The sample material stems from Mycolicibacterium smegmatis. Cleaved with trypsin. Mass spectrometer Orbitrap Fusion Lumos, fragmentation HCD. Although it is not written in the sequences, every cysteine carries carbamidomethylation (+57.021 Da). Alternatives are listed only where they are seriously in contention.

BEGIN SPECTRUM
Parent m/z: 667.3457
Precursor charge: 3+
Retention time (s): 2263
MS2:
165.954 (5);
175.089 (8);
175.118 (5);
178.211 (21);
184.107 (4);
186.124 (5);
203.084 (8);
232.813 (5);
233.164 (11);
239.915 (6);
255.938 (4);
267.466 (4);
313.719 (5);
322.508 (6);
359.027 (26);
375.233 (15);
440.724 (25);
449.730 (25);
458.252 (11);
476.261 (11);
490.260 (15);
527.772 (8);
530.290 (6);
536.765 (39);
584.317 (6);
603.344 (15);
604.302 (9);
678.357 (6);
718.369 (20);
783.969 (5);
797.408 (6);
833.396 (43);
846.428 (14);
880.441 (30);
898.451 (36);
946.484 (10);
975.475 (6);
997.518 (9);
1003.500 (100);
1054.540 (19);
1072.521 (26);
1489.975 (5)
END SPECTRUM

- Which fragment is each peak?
  175.089 a2, 175.118 y1, 203.084 b2, 375.233 y3, 440.724 b9-H2O²⁺, 449.730 b9²⁺, 458.252 b4, 490.260 y4, 527.772 b11²⁺, 584.317 b12²⁺, 603.344 y5, 718.369 y6, 797.408 b8, 833.396 y7, 880.441 b9-H2O, 898.451 b9, 946.484 y8, 997.518 b10, 1003.500 y9, 1054.540 b11

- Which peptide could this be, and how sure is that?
    AMVRPGANTVGIDDLDVTR	0.99
Another precursor seems to contribute: FIPEEISVQDR/2 at m/z 666.84, with 604.302 y5, 846.428 y7, 975.475 y8, 1072.521 y9